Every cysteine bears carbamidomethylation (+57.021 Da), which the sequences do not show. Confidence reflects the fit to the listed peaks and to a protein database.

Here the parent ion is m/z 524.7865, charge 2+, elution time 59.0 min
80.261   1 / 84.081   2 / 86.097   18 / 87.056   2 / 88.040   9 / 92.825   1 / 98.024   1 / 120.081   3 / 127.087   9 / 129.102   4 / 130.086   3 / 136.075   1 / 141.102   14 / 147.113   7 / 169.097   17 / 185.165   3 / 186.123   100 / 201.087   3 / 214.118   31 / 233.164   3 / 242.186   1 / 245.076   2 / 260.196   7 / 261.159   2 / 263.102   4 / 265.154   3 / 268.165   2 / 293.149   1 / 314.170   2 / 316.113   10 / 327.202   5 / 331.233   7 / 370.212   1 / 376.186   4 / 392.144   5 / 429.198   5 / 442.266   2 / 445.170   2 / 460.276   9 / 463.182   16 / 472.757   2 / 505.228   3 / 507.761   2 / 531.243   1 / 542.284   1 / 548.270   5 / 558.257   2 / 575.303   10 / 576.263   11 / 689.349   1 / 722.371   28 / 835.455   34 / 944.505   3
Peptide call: NVIFDEAIK
Confidence: 0.99
Molecular formula: C48H77N11O15 | Precursor mass error: -1.5 ppm | Intensity explained: 80% | Backbone bonds with an ion: 7 of 8 | Protein match: Putative tetratricopeptide repeat domain protein (PBR_1916, D8DZ11) | Location: 352-360 | Organism: Segatella baroniae
Peak labels: y1+ 147.113 | y2+ 260.196 | y3+ 331.233 | y4+ 460.276 | y5+ 575.303 | y6+ 722.371 | y7+ 835.455 | b2+ 214.118 | b3+ 327.202 | y1-H2O+ 129.102 | y1-NH3+ 130.086 | y2-H2O+ 242.186 | y4-H2O+ 442.266 | a1+ 87.056 | a2+ 186.123 | int(EA) 201.087 | int(IF-CO) 233.164 | int(DE) 245.076 | int(IF) 261.159 | int(FD) 263.102 | int(EAI) 314.170 | int(DEA) 316.113 | int(IFD) 376.186 | int(FDE) 392.144 | int(DEAI) 429.198 | int(FDEA) 463.182 | int(IFDE) 505.228 | imm K-NH3 84.081 | imm L/I 86.097 | imm D 88.040 | imm F 120.081

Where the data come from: Source species: Segatella baroniae B14. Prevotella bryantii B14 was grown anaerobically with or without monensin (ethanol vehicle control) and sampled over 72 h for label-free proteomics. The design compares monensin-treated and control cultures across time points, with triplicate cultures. Sample conditions: strain: B14; material: cells; medium: M2-B. The enzyme used for digestion was trypsin. Acquired on Q Exactive HF with HCD.